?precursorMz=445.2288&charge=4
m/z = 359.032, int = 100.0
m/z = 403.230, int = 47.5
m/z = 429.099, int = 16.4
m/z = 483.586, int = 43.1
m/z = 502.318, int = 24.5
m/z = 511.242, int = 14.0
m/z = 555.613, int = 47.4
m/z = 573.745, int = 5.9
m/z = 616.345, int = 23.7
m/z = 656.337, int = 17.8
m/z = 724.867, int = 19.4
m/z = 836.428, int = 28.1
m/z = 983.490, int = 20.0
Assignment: ISEHAEKFGYNVVER
Posterior probability: 99%
Mods: none | Calculated mass: 1776.8795 Da | Mass error: +3.7 ppm | Backbone bonds with an ion: 7 of 14
Peak identities:
* 403.230 = y(3)
* 483.586 = y(12)+++
* 555.613 = y(14)+++
* 616.345 = y(5)
* 656.337 = y(11)++
* 724.867 = y(12)++
* 836.428 = y(7)
* 983.490 = y(8)

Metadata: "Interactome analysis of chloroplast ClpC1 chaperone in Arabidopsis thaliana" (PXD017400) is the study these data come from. The sample was taken from Arabidopsis thaliana. Sample conditions: material: rosette leaf, StrepTactin affinity eluate. Digested with trypsin. Instrument | Q Exactive.